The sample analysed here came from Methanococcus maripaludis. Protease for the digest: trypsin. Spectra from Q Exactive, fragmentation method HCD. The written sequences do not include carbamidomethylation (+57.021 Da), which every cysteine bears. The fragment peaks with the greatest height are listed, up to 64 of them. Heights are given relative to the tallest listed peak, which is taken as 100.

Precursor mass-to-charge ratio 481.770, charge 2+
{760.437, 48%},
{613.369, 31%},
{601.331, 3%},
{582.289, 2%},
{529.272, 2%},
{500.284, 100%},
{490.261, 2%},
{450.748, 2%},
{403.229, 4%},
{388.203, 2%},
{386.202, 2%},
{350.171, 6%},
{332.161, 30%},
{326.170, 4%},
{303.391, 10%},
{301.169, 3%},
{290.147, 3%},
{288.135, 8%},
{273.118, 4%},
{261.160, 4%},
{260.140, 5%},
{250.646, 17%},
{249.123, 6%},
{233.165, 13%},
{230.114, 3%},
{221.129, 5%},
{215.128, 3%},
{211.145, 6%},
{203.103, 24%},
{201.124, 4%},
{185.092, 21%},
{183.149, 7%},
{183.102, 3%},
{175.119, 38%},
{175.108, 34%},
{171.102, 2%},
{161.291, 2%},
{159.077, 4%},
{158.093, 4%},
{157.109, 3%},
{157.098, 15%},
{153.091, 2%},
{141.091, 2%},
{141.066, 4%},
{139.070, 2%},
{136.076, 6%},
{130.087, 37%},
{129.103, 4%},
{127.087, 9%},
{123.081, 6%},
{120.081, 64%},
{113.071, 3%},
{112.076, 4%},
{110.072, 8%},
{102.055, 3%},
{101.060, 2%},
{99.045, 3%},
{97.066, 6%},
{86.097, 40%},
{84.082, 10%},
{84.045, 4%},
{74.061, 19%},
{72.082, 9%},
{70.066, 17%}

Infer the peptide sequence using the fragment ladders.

The precursor ion at m/z 481.770 carries charge 2+, so its neutral mass is 961.525 Da.

y ladder from the C-terminus, baseline water + proton = 19.018:
y1 175.119: +156.101 = R
y2 290.147: +115.028 = D
y3 403.229: +113.082 = L/I
y4 500.284: +97.055 = P
y5 613.369: +113.085 = L/I
y6 760.437: +147.068 = F
Gap from the last y ion to MH+: 202.10 = perhaps A + M, or T + T (order unknown)

The b series goes from the N-terminus, and its starting value is a proton (1.007):
b2 203.103: +202.096 = perhaps A + M, or T + T (order unknown)
b3 350.171: +147.068 = F

Partial sequence: <202.096>FLPLDR. Each L may be isoleucine.

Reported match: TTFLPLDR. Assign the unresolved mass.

- TT: calculated 202.095, observed 202.096
Peptide mass: 961.523 Da (calculated).

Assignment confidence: 0.99
Fragment annotation: 70.066 imm. P, 74.061 a1, 86.097 imm. L/I, 120.081 imm. F, 157.109 y1-H2O, 158.093 y1-NH3, 175.108 a2, 175.119 y1, 183.149 internal LP-CO, 185.092 b2-H2O, 203.103 b2, 211.145 internal LP, 221.129 internal TF-CO, 233.165 internal FL-CO, 249.123 internal TF, 250.646 y4^2+, 261.160 internal FL, 273.118 y2-NH3, 290.147 y2, 326.170 internal PLD, 332.161 b3-H2O, 350.171 b3, 386.202 y3-NH3, 403.229 y3, 500.284 y4, 613.369 y5, 760.437 y6